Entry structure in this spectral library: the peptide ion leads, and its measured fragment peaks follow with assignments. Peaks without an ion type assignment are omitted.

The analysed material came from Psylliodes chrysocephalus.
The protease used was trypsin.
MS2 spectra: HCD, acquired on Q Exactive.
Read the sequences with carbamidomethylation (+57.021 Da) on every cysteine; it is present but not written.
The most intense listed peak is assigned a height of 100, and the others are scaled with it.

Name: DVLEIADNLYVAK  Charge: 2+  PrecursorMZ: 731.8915
129.102 23 y1-H2O+
136.076 26 Y immonium
147.113 20 y1+
171.113 10 VA internal
187.108 72 a2+
215.103 100 b2+
215.138 45 LE-CO internal
218.150 24 y2+
243.134 60 LE internal
263.139 22 YV internal
317.218 19 y3+
328.186 45 b3+
414.197 9 IADN internal
457.229 37 b4+
480.286 16 y4+
707.412 11 y6+
822.434 23 y7+
893.473 60 y8+
1006.556 44 y9+
1135.601 27 y10+
1248.682 8 y11+
Confidence: 99%

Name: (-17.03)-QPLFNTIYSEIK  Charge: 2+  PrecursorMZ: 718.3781
120.081 100 F immonium
129.103 23 y1-H2O+
136.076 37 Y immonium
147.113 39 y1+
181.097 18 a2+
209.092 24 b2+
260.197 26 y2+
294.181 40 a3+
476.273 33 y4+
639.333 56 y5+
666.324 29 b6-H2O+
752.419 25 y6+
853.466 35 y7+
950.487 18 y8-NH3+
967.509 52 y8+
Confidence: 99%

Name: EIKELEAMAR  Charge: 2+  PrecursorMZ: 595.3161
84.045 8 E-H2O immonium
84.081 25 K-NH3 immonium
86.097 40 L/I immonium
175.119 23 y1+
215.139 58 a2+
243.134 8 b2+
353.219 8 b3-H2O+
448.234 28 y4+
465.740 13 y8-NH3++
474.253 73 y8++
482.261 24 b4-H2O+
500.270 9 b4+
530.798 9 y9++
577.278 41 y5+
586.312 100 parent-H2O++
690.360 65 y6+
801.392 10 y7-H2O+
819.402 75 y7+
947.498 39 y8+
Confidence: 99%